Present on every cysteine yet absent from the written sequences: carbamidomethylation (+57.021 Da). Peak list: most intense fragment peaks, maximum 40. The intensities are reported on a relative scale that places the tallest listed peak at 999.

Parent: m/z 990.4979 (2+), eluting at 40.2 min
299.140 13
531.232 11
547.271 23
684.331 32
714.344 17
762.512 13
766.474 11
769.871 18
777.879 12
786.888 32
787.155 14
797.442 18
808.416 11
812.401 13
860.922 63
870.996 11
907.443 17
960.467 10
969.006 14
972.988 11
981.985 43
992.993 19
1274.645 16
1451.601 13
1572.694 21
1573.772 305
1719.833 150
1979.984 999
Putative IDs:
#1 FLFPNSSNIYLHDTPSK: 90%
Modifications: none
Elemental formula: C92H134N22O27
Calculated mass: 1978.9789 Da
Mass error: +1.2 ppm
Explained intensity: 69%
Cleavages seen: 7 of 16
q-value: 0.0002
Peak annotations:
parent	1979.984
y15	1719.833
parent-NH3^2	981.985
y14^2	786.888
y6	684.331
y5	547.271
b8	907.443
y11	1274.645
y14-H2O^2	777.879
y8	960.467

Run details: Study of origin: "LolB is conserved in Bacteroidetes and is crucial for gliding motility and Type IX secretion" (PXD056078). The biological source of the sample is Flavobacterium johnsoniae. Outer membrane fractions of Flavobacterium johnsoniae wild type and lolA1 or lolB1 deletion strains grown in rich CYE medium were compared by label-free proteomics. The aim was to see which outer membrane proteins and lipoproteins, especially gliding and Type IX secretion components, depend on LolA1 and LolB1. Digestion of the proteins employed trypsin. Spectra were acquired on timsTOF Pro.